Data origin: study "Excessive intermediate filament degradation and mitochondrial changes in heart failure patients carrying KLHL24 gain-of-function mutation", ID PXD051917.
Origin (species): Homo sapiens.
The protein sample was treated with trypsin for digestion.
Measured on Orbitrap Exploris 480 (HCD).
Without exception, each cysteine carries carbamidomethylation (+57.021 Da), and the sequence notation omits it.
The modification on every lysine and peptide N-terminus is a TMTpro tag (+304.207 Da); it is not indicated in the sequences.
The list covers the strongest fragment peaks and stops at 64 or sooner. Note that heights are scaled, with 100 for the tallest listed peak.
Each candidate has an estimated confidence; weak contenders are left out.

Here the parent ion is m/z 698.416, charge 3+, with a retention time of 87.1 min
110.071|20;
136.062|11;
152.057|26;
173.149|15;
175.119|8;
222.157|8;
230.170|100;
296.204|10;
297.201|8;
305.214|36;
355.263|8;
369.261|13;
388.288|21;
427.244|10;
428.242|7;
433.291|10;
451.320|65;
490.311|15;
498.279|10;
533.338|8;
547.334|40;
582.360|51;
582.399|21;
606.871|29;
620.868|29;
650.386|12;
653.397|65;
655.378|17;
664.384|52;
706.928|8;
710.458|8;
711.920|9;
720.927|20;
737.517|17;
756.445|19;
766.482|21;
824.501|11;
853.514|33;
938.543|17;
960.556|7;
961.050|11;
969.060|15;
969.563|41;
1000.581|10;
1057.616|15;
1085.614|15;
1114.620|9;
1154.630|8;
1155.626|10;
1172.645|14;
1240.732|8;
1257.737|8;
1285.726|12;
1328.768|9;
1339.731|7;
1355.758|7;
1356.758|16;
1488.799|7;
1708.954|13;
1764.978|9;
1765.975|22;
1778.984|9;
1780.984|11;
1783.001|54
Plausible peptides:
1. KQNNFSLAMK, 0.99
PTMs: only the fixed ones
Chemical formula: C75[13C]21H160N18[15N]6O24S
Monoisotopic mass: 2092.2285 Da
Species: Homo sapiens
Measured neutral mass: 2092.226 Da
Ions assigned: 451.320: y1 +K | 582.360: y2 +M | 653.397: y3 +A | 766.482: y4 +L | 853.514: y5 +S | 1000.581: y6 +F | 1114.620: y7 +N | 737.517: b1 +K | 369.261: b1++ | 433.291: b2++ +Q | 490.311: b3++ +N | 547.334: b4++ +N | 1240.732: b5 +F | 620.868: b5++ | 664.384: b6++ +S | 720.927: b7++ +L | 756.445: b8++ +A | 655.378: b6-H2O++ | 711.920: b7-H2O++ | 305.214: intact tag